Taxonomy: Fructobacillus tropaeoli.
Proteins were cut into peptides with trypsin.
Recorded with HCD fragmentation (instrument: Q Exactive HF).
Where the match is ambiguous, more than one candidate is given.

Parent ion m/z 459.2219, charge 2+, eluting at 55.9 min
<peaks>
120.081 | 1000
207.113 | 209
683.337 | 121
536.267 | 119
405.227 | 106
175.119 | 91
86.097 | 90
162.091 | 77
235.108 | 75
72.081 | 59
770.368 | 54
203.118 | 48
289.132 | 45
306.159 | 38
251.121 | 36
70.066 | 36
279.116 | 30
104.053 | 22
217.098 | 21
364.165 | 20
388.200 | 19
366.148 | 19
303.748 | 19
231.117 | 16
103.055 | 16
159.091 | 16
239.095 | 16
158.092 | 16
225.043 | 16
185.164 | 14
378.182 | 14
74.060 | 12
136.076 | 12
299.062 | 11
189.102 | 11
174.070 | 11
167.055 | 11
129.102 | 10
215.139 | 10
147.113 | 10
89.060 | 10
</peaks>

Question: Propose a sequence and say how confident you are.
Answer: FSFMVMR (prob. 99%)

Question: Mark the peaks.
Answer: 175.119: y1 | 306.159: y2 | 405.227: y3 | 536.267: y4 | 683.337: y5 | 770.368: y6 | 235.108: b2 | 158.092: y1-17 | 289.132: y2-17 | 388.200: y3-17 | 217.098: b2-18 | 364.165: b3-18 | 207.113: a2 | 231.117: internal MV | 251.121: internal FM-28 | 279.116: internal FM | 366.148: internal SFM | 378.182: internal FMV | 72.081: immonium V | 104.053: immonium M | 120.081: immonium F

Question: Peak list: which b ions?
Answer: b2.

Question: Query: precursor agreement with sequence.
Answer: Calculation gives m/z 459.2222, hence an error of -0.7 ppm.

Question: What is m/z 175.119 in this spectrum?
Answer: At m/z 175.119: y1, corresponding to the last residue (R), charge 1+.